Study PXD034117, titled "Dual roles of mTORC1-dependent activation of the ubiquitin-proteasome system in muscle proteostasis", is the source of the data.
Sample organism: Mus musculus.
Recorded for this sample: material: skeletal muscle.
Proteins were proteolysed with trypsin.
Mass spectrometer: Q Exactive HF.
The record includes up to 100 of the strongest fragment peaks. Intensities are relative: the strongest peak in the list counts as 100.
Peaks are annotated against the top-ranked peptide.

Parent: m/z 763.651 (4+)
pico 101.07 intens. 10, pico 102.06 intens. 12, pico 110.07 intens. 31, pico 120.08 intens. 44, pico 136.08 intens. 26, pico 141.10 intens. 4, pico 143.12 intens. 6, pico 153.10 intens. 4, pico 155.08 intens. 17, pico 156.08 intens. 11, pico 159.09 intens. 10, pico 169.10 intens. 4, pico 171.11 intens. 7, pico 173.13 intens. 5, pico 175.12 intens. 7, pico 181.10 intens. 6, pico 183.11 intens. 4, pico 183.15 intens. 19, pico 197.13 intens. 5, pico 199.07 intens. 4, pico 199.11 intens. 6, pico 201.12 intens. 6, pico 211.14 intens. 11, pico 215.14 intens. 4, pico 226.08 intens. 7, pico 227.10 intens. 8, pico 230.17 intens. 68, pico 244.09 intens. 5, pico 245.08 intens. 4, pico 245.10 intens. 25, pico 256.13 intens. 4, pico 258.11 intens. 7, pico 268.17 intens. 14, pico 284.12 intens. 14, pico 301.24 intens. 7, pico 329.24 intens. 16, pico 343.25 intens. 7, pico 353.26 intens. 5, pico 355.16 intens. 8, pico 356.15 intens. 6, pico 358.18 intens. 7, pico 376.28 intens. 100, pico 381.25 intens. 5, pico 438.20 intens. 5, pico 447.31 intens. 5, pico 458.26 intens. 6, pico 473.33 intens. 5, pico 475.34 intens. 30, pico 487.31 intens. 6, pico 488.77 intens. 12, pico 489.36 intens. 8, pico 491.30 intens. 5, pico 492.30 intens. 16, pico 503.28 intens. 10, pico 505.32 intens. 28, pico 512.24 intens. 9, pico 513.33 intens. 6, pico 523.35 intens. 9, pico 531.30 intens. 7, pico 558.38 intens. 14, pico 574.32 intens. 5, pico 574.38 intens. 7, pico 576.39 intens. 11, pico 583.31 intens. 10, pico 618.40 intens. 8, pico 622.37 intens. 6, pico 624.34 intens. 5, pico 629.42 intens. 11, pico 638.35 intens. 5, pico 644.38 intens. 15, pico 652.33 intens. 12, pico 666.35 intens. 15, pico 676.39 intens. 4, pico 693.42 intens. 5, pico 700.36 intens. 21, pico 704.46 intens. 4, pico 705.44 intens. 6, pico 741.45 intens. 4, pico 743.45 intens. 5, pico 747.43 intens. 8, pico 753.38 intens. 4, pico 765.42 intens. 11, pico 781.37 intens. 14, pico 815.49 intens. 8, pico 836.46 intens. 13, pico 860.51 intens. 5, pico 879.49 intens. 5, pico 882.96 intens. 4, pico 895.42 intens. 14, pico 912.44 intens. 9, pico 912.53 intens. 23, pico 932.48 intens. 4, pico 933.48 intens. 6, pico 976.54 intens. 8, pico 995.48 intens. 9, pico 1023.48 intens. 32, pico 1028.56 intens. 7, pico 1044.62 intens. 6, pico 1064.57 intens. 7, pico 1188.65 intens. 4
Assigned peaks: 376.28 y1 | 475.34 y2 | 693.42 y4 | 879.49 y6 | 976.54 y7 | 488.77 y7²⁺ | 329.24 b1 | 492.30 b2 | 652.33 b3 | 781.37 b4 | 895.42 b5 | 1023.48 b6 | 558.38 y3-CH4SO | 629.42 y4-CH4SO | 676.39 y4-NH3 | 815.49 y6-CH4SO | 912.53 y7-CH4SO | 301.24 a1 | 624.34 a3 | 753.38 a4 | 995.48 a6 | 258.11 int. GEA | 268.17 int. PIG | 284.12 int. PGE | 355.16 int. PGEA | 358.18 int. PM[Oxidation]L | 381.25 int. LPIG | 583.31 int. PIGLSD | 101.07 imm(Q) | 102.06 imm(E) | 136.08 imm(Y) | 230.17 intact tag
Proposed peptides:
1) [TMT6plex]-VYC[Carbamidomethyl]ENQPM[Oxidation]LPIGLSDIPGEAM[Oxidation]VK[TMT6plex] - 99%
Formula: C128[13C]8H221N29[15N]2O41S3
Theoretical neutral mass: 3050.5532 Da
Explained intensity: 47%
Order not fixed by the main ion series: P7-I16, G18-E19, A20-M21